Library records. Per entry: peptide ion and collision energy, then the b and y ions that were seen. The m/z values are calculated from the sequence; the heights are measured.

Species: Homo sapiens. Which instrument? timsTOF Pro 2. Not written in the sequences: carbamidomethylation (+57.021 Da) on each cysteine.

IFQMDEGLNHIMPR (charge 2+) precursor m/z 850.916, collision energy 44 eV
<pre>
  261.160 : 99 b2
  403.212 : 100 y3
  516.296 : 39 y4
  653.355 : 58 y5
  937.504 : 87 y8
  1181.573 : 48 y10
  1312.614 : 54 y11
</pre>

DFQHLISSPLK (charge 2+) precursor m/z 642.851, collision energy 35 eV
<pre>
  357.250 : 65 y3
  391.161 : 65 b3
  528.220 : 100 b4
  531.314 : 50 y5
  641.304 : 27 b5
  644.398 : 50 y6
  754.388 : 75 b6
  757.482 : 43 y7
  841.420 : 48 b7
  894.541 : 45 y8
  1138.589 : 6 b10
</pre>

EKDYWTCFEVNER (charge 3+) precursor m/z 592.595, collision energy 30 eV
<pre>
  418.204 : 58 y3
  517.273 : 89 y4
  646.315 : 62 y5
  722.314 : 100 b5
  793.384 : 51 y6
  953.415 : 86 y7
  1054.462 : 57 y8
</pre>

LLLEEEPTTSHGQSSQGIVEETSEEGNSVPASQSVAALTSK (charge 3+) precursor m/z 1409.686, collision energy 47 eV
<pre>
  448.277 : 32 y4
  469.302 : 35 b4
  580.320 : 65 y12(2+)
  590.351 : 100 y6
  598.345 : 43 b5
  727.387 : 51 b6
  1046.506 : 51 y21(2+)
  1159.632 : 34 y12
  1459.775 : 40 y15
  1534.713 : 43 b29(2+)
</pre>

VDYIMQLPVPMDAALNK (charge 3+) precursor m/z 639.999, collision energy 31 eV
<pre>
  378.166 : 26 b3
  430.221 : 51 y8(2+)
  445.277 : 73 y4
  491.250 : 100 b4
  516.314 : 25 y5
  528.281 : 19 y10(2+)
  622.291 : 25 b5
  631.341 : 16 y6
  750.349 : 24 b6
  762.381 : 77 y7
  859.434 : 33 y8
  863.433 : 21 b7
  958.503 : 33 y9
  960.486 : 28 b8
  1055.555 : 27 y10
  1168.639 : 16 y11
</pre>

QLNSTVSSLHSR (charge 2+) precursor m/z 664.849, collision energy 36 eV
<pre>
  599.326 : 53 y5
  686.358 : 86 y6
  730.373 : 81 b7
  785.426 : 100 y7
  886.474 : 60 y8
  1087.549 : 100 y10
</pre>

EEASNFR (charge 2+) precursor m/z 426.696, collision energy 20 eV
<pre>
  259.092 : 53 b2
  322.187 : 40 y2
  436.230 : 97 y3
  523.262 : 72 y4
  594.299 : 100 y5
  723.342 : 30 y6
</pre>